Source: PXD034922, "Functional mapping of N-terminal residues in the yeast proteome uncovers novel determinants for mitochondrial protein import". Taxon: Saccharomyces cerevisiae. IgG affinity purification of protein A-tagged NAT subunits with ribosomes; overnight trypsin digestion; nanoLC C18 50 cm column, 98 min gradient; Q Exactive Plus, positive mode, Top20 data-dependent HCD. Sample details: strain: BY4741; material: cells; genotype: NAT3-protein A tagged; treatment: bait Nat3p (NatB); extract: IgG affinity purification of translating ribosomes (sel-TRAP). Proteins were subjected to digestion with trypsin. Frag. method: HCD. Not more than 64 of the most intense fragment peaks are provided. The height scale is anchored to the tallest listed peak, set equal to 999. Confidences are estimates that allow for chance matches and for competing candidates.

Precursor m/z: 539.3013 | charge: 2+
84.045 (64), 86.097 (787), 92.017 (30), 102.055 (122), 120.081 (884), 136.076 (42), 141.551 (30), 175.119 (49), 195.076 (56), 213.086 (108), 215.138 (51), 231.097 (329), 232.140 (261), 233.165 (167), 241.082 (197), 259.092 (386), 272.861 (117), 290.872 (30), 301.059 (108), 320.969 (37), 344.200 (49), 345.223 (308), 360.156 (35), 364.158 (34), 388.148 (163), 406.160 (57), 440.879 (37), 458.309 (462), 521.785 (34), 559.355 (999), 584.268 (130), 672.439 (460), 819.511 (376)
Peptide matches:
  EEFLTLLGR (99%)
Modified residues: none
Elemental formula: C49H80N12O15
Calculated monoisotopic mass: 1076.5866 Da
Error: +1.3 ppm
Share of listed intensity explained: 85%
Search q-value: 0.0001
Protein match: GTP cyclohydrolase 1 (FOL2, P51601)
Neutral mass: 1076.588 Da
Interpreted peaks:
| m/z | ion |
|---|---|
| 175.119 | y1 |
| 232.140 | y2 |
| 345.223 | y3 |
| 458.309 | y4 |
| 559.355 | y5 |
| 672.439 | y6 |
| 819.511 | y7 |
| 259.092 | b2 |
| 406.160 | b3 |
| 241.082 | b2-H2O |
| 388.148 | b3-H2O |
| 102.055 | a1 |
| 231.097 | a2 |
| 215.138 | int LT |
| 84.045 | Imm-E-H2O |
| 86.097 | Imm-L/I |
| 120.081 | Imm-F |